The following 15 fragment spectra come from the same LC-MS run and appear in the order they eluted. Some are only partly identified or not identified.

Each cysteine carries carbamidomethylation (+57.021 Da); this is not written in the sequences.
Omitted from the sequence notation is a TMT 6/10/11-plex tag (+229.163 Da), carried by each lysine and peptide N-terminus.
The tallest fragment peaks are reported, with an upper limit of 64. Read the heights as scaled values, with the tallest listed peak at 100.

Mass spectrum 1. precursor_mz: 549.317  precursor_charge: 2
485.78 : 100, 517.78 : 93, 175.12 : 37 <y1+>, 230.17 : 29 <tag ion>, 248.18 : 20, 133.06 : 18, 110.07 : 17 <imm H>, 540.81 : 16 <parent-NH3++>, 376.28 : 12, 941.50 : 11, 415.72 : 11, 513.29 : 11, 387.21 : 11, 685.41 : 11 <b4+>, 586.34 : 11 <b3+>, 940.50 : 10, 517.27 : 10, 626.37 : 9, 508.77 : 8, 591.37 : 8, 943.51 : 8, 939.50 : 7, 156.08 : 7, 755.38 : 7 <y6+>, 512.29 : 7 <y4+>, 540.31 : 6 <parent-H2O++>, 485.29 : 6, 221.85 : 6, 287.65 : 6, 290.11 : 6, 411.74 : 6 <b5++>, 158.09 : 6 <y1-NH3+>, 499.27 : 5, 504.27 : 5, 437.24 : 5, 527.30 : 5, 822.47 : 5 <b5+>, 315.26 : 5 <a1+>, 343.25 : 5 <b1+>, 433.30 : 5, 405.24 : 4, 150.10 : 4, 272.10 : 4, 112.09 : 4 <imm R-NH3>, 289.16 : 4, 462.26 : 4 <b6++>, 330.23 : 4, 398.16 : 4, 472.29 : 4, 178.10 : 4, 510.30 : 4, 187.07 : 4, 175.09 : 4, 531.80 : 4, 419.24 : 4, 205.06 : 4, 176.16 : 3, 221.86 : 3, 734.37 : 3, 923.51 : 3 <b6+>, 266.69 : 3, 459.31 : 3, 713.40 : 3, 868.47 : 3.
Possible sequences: {"INEVHTR": "probable"}
Cleavages seen: 5 of 6
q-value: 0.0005
From protein: ATP-dependent Clp protease adapter protein ClpS (clpS, A0A6P1ZII0)
Protein's organism: Oceanidesulfovibrio marinus

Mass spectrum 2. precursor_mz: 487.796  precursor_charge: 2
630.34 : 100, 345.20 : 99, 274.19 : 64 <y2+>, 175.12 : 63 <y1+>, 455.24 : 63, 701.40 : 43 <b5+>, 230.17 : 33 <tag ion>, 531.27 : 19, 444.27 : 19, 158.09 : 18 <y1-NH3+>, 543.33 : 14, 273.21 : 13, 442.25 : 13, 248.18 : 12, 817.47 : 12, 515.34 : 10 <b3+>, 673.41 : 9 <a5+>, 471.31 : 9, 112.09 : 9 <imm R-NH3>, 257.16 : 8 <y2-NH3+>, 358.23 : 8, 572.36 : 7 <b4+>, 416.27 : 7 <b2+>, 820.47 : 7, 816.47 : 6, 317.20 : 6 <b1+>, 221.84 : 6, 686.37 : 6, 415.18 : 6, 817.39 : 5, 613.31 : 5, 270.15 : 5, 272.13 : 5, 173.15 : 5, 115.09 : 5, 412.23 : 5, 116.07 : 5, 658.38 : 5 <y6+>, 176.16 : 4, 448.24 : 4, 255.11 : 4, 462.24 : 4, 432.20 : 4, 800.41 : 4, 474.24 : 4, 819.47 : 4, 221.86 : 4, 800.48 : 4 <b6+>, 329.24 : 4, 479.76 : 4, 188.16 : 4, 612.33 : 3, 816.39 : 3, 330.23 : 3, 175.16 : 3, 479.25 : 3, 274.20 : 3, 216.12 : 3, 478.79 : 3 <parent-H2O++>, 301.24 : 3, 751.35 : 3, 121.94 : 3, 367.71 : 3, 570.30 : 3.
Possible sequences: {"SVVGEVR": "confident"}
Cleavages seen: 6 of 6
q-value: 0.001

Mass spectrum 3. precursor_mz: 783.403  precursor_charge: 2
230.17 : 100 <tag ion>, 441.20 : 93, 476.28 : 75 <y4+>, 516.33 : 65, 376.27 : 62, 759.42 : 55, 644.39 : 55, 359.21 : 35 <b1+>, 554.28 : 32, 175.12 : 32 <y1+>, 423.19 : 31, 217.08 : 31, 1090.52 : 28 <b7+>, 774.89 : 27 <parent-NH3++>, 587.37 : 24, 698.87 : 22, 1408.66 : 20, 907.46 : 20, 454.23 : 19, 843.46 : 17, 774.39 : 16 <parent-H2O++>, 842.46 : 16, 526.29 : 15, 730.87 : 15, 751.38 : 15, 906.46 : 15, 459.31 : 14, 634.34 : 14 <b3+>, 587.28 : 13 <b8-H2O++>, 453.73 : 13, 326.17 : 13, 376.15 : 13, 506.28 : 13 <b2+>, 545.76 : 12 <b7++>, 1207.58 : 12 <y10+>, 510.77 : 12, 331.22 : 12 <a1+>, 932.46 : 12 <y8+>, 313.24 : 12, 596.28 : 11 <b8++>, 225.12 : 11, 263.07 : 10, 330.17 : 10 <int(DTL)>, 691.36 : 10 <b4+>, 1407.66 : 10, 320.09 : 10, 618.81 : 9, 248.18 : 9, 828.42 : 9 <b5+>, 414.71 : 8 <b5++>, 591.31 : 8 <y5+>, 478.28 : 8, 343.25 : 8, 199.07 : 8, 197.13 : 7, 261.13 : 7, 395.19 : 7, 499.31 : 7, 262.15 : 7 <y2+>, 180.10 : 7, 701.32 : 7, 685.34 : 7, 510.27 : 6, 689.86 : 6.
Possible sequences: {"EFQGHFDTLSR": "confident"}
Cleavages seen: 10 of 10
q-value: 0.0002

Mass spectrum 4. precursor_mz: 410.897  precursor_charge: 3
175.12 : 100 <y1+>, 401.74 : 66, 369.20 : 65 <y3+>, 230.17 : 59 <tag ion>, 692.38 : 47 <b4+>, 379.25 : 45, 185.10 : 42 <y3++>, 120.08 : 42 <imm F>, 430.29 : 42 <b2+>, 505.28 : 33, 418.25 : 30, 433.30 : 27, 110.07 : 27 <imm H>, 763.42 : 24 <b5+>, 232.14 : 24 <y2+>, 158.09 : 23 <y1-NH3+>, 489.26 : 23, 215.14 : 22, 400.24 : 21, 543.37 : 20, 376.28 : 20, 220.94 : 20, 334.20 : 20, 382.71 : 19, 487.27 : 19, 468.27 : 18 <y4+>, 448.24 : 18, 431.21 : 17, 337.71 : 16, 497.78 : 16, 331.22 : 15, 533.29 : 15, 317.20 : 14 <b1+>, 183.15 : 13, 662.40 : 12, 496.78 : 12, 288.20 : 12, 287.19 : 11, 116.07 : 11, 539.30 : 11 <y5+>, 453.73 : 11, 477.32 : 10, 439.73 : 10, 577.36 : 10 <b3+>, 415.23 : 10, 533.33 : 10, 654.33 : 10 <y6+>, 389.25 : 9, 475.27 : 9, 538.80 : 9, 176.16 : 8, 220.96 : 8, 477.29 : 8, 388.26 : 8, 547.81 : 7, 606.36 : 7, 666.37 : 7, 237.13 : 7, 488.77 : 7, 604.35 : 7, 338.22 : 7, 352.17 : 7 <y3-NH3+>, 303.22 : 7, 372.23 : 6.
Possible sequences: {"SIFDAVHGR": "confident"}
Cleavages seen: 8 of 8
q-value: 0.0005
From protein: protein-glutamate O-methyltransferase (E8L03_18395, A0ABX6NM43)
Protein's organism: Oceanidesulfovibrio marinus

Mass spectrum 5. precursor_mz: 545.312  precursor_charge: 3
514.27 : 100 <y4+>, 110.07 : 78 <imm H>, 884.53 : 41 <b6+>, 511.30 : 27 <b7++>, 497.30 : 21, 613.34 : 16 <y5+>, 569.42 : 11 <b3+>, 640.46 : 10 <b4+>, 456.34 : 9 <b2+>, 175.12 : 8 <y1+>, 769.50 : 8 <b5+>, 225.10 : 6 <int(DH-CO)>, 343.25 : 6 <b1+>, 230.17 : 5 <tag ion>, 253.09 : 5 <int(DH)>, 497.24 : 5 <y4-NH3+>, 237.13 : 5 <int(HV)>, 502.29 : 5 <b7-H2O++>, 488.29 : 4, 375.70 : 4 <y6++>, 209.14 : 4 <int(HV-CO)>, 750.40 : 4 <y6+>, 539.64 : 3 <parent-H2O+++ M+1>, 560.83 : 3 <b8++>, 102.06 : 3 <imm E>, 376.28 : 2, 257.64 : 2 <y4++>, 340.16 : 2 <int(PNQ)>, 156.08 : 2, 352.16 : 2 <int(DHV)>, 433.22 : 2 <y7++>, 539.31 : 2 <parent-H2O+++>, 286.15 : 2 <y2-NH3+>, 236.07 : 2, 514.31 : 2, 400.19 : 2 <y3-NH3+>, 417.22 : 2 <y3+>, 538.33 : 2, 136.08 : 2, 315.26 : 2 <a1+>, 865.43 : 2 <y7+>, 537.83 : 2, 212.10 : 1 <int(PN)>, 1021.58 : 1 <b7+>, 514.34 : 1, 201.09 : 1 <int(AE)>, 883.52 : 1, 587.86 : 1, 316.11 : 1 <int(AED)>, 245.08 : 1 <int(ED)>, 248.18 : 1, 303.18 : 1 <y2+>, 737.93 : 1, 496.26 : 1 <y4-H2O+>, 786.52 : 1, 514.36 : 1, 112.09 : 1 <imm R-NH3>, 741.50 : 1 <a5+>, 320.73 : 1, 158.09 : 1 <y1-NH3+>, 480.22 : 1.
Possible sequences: {"ILLAEDHVPNQR": "confident"}
Cleavages seen: 11 of 11
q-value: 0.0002

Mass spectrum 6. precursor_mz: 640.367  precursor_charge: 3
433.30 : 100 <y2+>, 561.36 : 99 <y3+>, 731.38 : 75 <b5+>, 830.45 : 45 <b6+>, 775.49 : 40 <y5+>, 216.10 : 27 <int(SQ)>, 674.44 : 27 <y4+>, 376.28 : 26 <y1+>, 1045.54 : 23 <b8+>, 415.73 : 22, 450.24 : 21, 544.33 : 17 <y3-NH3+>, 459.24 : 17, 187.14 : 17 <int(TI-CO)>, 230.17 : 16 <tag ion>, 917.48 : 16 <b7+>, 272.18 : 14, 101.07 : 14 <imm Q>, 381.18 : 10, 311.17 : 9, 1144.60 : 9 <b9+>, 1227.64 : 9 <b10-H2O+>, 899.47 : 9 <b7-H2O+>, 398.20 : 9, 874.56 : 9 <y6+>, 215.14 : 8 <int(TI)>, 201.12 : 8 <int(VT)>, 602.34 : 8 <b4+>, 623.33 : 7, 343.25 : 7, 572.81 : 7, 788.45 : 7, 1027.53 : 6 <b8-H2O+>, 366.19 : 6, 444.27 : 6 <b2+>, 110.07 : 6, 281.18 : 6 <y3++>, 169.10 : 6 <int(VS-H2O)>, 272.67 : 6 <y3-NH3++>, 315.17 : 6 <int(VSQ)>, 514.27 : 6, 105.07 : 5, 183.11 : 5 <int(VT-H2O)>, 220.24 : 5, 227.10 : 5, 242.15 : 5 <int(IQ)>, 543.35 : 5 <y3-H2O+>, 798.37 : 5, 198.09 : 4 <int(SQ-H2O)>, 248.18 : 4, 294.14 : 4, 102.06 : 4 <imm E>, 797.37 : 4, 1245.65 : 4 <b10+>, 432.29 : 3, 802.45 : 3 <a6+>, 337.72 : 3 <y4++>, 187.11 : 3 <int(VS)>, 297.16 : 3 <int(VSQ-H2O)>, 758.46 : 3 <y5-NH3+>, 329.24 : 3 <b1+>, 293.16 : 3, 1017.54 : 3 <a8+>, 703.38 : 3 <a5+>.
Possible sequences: {"VDTGEVSQVTIQGK": "confident"}
Cleavages seen: 12 of 13
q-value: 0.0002
From protein: ATP-dependent zinc metalloprotease FtsH (ftsH, A0ABX6NET4)
Protein's organism: Oceanidesulfovibrio marinus

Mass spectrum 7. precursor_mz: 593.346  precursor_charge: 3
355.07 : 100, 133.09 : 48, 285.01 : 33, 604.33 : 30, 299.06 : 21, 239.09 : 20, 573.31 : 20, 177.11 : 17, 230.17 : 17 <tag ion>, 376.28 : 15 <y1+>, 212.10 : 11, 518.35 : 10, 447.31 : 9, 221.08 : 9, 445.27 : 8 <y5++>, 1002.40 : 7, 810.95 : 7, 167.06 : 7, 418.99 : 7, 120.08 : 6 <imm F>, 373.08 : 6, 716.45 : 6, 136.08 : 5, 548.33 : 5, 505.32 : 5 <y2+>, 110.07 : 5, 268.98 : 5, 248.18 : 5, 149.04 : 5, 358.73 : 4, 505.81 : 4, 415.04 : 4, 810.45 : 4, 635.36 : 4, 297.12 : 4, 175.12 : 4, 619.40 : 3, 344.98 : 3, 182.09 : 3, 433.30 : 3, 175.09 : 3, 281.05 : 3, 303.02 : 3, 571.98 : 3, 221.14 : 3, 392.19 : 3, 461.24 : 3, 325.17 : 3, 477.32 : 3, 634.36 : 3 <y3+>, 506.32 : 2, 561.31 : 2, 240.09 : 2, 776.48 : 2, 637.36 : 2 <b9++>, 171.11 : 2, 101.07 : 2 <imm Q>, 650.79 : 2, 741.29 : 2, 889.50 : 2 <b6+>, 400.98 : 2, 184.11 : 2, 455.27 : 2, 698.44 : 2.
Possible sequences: {"FQVVADRVEEK": "probable"}
Cleavages seen: 4 of 10
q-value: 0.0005

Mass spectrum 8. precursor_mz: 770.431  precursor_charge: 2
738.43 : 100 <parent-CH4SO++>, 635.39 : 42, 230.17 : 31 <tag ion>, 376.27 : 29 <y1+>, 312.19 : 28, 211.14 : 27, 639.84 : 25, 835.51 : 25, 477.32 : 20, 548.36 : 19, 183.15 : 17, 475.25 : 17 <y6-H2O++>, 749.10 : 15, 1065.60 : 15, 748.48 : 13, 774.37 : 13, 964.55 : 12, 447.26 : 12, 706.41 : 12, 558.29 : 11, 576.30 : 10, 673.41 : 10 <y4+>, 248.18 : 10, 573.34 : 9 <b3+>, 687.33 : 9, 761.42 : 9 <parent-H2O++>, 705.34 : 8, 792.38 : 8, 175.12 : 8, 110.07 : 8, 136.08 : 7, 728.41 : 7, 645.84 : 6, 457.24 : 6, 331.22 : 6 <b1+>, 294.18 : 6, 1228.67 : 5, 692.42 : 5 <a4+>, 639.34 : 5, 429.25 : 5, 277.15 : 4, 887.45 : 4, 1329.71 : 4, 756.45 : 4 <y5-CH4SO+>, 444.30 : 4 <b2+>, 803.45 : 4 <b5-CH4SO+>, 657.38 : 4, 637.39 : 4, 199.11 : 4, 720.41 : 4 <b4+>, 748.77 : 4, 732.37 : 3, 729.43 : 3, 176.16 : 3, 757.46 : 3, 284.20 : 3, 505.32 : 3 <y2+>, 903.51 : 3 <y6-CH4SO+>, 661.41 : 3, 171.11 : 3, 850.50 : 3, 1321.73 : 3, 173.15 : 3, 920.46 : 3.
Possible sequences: {"TLEFM(+15.99)PAEK": "probable"}
Cleavages seen: 7 of 8
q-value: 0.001
From protein: Bifunctional (P)ppGpp synthetase/guanosine-3',5'-bis(Diphosphate) 3'-pyrophosphohydrolase (DQK91_13340, A0A6P1ZEZ1)
Protein's organism: Oceanidesulfovibrio marinus

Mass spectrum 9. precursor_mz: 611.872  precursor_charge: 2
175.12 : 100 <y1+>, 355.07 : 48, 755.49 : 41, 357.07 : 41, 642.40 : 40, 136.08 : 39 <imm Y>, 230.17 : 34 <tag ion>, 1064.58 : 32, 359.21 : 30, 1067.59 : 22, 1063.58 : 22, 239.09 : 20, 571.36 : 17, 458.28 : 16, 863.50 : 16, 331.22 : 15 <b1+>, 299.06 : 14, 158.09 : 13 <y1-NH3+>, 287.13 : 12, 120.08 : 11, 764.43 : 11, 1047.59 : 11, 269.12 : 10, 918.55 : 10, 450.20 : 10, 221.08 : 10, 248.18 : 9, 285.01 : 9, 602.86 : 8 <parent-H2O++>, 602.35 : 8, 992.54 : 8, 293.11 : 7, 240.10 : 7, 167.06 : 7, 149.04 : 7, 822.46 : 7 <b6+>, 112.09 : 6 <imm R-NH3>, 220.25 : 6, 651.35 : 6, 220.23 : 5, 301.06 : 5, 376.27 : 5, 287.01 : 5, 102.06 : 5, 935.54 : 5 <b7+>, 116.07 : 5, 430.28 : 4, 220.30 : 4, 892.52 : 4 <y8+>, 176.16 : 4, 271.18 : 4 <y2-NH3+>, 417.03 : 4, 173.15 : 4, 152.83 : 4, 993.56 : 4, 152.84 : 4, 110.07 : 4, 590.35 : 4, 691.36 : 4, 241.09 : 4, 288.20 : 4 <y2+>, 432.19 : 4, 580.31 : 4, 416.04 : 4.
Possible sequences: {"TYVTAGLLR": "confident"}
Cleavages seen: 4 of 8
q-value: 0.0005

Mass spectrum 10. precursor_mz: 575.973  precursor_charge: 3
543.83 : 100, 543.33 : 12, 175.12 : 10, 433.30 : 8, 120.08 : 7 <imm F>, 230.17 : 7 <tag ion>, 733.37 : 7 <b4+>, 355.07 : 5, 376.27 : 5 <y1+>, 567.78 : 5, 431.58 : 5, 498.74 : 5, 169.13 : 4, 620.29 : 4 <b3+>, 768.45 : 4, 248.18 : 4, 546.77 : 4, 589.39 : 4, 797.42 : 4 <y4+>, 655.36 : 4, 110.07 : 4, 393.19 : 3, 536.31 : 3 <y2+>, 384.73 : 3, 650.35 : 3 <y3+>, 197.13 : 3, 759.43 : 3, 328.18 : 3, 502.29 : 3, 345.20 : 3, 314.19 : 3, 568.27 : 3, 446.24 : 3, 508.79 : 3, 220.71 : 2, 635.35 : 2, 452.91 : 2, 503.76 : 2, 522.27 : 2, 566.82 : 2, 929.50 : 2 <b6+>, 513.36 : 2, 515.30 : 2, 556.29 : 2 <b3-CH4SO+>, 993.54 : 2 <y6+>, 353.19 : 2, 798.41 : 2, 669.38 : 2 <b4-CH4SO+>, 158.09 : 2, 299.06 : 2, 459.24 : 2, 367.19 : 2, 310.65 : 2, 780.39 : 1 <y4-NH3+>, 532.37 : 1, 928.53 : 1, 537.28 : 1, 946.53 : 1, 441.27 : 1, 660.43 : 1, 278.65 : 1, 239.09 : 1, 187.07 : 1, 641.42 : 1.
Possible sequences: {"M(+15.99)ENIPVFNCK": "probable"}
Cleavages seen: 6 of 9
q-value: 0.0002
From protein: Glutamine synthetase (DQK91_03950, A0A6P1ZJN8)
Protein's organism: Oceanidesulfovibrio marinus

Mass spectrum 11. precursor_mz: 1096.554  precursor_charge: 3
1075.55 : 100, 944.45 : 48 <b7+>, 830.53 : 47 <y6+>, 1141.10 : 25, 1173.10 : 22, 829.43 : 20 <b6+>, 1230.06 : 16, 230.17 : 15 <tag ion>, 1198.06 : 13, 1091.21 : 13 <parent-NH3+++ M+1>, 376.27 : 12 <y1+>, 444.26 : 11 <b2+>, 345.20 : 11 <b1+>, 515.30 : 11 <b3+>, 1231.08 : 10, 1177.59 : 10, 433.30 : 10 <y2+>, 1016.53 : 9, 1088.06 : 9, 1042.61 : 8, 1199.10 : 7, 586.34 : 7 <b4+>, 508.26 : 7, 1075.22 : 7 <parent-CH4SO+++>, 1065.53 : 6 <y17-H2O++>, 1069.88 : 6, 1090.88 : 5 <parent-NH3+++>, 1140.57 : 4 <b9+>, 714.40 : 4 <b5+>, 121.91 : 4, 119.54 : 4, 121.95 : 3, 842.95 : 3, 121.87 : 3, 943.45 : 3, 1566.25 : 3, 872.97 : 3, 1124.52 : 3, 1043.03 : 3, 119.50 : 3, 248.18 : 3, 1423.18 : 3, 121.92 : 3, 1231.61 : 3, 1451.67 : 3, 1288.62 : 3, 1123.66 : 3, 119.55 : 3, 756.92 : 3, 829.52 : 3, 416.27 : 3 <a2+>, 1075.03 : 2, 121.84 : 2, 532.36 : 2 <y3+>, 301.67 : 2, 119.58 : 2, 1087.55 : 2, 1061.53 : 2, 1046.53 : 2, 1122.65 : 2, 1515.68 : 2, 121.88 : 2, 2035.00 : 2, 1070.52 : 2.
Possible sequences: {"DVAAQDDPVGAMETM(+15.99)WQRPNGLQVGK": "possible", "DVAAQDDPVGAM(+15.99)ETMWQRPNGLQVGK": "possible"}
Too few site-determining ions to place the modification firmly.
From protein: Gamma-glutamyl phosphate reductase (proA, A0ABX6NCR7)
Protein's organism: Oceanidesulfovibrio marinus

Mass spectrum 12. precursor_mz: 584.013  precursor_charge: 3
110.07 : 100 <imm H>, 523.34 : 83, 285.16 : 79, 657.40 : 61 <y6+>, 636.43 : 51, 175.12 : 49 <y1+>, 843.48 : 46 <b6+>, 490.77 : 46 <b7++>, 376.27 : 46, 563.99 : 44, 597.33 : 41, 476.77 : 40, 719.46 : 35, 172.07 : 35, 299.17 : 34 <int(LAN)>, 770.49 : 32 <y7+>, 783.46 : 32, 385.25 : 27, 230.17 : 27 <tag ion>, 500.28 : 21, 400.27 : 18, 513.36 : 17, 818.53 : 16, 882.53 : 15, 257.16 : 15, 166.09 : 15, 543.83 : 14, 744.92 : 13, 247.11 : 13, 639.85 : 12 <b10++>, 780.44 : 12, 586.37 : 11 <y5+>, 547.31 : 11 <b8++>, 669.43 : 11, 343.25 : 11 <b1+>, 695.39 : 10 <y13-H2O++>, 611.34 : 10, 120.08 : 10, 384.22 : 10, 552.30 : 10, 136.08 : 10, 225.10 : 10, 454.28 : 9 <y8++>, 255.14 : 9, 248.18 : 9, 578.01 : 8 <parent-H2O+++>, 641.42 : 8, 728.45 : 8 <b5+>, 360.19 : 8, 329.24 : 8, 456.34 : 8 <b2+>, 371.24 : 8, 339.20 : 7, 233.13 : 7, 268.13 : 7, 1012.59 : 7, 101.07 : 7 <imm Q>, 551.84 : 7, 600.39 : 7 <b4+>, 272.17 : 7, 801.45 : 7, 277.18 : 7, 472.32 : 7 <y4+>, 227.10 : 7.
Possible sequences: {"LLSGQDHLANLALR": "confident"}
Cleavages seen: 10 of 13
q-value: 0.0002
From protein: Polysaccharide export outer membrane protein (E8L03_20180, A0ABX6NK97)
Protein's organism: Oceanidesulfovibrio marinus

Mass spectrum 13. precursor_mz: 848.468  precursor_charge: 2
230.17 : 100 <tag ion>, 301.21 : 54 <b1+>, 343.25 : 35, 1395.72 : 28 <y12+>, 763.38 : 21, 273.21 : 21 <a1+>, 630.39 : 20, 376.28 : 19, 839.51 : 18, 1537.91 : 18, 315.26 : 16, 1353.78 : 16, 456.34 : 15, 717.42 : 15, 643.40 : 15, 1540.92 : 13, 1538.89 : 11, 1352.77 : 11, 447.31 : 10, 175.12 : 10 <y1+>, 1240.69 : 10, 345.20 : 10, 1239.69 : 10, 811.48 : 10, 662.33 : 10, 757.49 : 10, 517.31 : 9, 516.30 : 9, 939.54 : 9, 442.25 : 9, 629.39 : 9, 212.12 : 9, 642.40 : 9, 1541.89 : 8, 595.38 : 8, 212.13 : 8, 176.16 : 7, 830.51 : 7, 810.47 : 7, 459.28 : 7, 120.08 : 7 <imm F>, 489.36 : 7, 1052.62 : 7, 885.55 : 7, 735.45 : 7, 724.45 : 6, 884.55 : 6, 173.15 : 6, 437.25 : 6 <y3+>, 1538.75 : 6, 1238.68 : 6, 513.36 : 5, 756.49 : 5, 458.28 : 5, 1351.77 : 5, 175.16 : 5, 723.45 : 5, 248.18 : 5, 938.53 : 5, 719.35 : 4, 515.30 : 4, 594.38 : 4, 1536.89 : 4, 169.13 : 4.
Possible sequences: {"APVTSANFLEYVR": "probable"}
Cleavages seen: 3 of 12
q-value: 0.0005
From protein: Peptidyl-prolyl cis-trans isomerase (DQK91_13700, A0A6P1ZFC3)
Protein's organism: Oceanidesulfovibrio marinus

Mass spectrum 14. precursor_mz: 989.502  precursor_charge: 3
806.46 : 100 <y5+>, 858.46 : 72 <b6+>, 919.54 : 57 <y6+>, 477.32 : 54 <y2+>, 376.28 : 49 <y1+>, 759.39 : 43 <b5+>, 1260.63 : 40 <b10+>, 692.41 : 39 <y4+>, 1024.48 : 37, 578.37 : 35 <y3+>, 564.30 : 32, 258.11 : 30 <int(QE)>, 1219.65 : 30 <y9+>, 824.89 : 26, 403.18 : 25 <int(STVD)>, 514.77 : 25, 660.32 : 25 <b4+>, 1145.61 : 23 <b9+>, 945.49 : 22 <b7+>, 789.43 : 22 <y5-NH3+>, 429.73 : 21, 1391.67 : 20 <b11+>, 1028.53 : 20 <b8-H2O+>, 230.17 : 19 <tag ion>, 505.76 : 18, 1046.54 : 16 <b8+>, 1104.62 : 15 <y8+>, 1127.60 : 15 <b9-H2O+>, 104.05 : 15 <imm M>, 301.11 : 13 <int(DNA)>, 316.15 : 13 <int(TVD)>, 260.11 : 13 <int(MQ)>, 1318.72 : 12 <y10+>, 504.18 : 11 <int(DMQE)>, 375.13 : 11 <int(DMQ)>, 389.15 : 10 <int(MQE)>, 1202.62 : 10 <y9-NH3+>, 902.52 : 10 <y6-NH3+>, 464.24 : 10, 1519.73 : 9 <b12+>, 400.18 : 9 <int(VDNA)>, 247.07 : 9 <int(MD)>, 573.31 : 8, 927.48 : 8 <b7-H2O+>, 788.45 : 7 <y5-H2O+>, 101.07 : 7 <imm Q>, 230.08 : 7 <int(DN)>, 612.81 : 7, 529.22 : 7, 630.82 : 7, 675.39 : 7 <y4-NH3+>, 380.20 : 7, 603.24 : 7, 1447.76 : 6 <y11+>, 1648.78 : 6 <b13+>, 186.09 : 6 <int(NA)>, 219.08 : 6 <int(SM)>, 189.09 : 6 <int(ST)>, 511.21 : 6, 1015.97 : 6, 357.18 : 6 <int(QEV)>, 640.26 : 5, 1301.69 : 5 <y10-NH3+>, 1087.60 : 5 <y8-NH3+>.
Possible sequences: {"PSMDVVSTVDMQEVDNAINNTTK": "confident"}
Cleavages seen: 18 of 22
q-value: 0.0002
From protein: Nucleotide-binding protein DQK91_17750 (DQK91_17750, A0A6P1ZDF2)
Protein's organism: Oceanidesulfovibrio marinus

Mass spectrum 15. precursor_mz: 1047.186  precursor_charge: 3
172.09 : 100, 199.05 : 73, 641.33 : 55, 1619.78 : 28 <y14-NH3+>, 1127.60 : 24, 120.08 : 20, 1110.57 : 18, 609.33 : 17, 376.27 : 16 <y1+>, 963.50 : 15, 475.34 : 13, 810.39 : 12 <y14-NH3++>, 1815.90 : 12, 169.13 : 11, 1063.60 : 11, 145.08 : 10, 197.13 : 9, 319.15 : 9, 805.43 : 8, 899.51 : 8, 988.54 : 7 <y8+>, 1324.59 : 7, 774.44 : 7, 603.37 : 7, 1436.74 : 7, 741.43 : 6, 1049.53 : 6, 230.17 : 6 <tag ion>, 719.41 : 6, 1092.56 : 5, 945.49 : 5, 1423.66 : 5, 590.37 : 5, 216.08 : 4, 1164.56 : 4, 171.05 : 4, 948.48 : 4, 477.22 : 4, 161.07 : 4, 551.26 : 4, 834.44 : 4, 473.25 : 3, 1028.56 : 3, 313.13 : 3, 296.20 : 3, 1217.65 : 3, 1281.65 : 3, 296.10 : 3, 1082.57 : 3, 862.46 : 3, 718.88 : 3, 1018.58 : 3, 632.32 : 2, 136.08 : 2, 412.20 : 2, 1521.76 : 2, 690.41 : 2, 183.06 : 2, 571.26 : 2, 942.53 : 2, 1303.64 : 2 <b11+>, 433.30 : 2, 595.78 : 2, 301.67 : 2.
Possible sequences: {"ALDMDEASGALISSVM(+15.99)EGEPAANAGMK": "possible", "ALDM(+15.99)DEASGALISSVMEGEPAANAGMK": "unlikely"}
Too few site-determining ions to place the modification firmly.

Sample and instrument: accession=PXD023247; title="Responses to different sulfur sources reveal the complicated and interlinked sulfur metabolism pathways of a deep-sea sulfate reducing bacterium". The analysed material came from Oceanidesulfovibrio marinus. The sample: run type: fraction series; strain: CS1; material: cells. Protease for the digest: trypsin. Precursors were fragmented using HCD; instrument: Q Exactive Plus.